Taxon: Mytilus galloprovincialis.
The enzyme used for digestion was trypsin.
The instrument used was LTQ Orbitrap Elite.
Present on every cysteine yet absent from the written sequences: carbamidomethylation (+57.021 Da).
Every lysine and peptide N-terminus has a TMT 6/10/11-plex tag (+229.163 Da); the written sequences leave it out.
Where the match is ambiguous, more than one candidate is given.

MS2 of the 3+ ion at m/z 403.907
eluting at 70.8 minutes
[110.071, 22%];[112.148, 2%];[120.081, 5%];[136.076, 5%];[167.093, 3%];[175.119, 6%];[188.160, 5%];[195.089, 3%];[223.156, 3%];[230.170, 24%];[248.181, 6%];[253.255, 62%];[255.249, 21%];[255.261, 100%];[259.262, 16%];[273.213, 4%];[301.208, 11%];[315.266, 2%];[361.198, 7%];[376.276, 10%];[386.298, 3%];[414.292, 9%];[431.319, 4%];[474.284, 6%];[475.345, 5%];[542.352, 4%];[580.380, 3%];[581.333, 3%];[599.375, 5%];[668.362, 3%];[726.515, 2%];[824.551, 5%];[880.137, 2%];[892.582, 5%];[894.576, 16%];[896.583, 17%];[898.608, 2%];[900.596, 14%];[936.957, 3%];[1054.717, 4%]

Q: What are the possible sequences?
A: ALQGHIWR 99%

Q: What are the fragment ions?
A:
  110.071 imm H
  175.119 y1
  230.170 intact tag
  273.213 a1
  301.208 b1
  361.198 y2
  386.298 a2
  414.292 b2
  474.284 y3
  542.352 b3
  599.375 b4
  668.362 y5